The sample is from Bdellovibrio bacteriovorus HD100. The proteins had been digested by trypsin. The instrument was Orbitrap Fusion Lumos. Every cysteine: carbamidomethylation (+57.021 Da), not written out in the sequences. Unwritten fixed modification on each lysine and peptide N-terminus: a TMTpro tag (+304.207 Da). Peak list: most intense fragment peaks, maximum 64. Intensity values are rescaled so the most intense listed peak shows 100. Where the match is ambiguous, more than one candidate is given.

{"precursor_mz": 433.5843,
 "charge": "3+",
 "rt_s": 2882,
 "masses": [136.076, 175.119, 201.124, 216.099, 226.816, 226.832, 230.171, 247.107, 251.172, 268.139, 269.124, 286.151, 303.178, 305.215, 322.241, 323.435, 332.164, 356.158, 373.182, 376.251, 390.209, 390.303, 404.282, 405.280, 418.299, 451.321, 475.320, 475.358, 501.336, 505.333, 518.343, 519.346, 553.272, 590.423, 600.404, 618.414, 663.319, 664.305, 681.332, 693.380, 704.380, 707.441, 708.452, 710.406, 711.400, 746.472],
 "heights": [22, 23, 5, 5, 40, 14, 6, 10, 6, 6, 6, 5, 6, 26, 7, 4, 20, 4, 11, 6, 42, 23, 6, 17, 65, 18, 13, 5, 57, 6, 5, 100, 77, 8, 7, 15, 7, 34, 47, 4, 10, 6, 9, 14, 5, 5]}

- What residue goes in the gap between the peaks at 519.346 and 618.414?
  The match is valine (V): gap 99.068, residue mass 99.068.

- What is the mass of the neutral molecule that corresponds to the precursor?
  (m/z − 1.00728) × 3 = 1297.731 Da.

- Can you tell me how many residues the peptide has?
  The peptide is 8 residues long.

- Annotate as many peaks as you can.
  y1 = 175.12; y2 = 303.18; y3 = 390.21; y4 = 553.27; y5 = 681.33; b1 = 418.30; b2 = 519.35; b3 = 618.41; b4 = 746.47; y2-NH3 = 286.15; y3-NH3 = 373.18; y5-H2O = 663.32; y5-NH3 = 664.31; y5-H2O^2+ = 332.16; b2-H2O = 501.34; b3-H2O = 600.40; a1 = 390.30; a3 = 590.42; int TV = 201.12; int SQ = 216.10; Imm-Y = 136.08; tag ion = 305.22

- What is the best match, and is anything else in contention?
  ITVQYSQR
Reliability: 99%